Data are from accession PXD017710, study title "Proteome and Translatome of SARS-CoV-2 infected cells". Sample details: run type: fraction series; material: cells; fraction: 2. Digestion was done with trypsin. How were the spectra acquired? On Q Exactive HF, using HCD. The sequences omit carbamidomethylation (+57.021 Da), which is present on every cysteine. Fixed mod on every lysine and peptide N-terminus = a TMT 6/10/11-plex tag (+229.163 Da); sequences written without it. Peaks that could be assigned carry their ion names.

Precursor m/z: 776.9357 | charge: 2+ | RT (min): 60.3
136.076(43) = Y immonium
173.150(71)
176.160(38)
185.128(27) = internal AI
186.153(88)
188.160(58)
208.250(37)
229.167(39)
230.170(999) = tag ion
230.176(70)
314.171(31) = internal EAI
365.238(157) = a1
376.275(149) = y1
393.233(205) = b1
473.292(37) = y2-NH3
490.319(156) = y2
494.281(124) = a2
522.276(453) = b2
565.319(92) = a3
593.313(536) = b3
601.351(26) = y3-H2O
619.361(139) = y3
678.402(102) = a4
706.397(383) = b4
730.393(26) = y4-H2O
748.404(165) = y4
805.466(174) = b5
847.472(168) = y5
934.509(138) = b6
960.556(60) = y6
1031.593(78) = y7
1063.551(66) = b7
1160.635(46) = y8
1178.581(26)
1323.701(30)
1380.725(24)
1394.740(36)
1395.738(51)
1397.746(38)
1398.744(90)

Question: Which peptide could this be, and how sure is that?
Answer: YEAIVEENK (99%)